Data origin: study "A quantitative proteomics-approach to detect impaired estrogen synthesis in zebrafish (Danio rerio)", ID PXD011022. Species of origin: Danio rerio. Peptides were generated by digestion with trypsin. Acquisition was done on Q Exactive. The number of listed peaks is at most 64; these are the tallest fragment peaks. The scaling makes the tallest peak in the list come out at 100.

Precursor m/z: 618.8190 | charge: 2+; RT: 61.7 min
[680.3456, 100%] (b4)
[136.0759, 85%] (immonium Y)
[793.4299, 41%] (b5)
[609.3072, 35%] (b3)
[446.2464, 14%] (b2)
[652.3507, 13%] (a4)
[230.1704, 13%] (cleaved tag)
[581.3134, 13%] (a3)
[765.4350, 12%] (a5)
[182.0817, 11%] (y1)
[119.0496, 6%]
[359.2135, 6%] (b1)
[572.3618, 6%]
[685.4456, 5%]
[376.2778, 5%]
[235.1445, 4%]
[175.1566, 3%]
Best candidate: (tmt)-ESYAIYVY - 0.99
Modifications: a TMT 6/10/11-plex tag on the N-terminus
Chemical formula: C57[13C]4H86N9[15N]O17
Calculated monoisotopic mass: 1235.6277 Da
Error: -3.4 ppm
Share of listed intensity explained: 92%
Backbone bonds with an ion: 6 of 7
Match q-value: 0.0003
Order not fixed by the main ion series: Y6-V7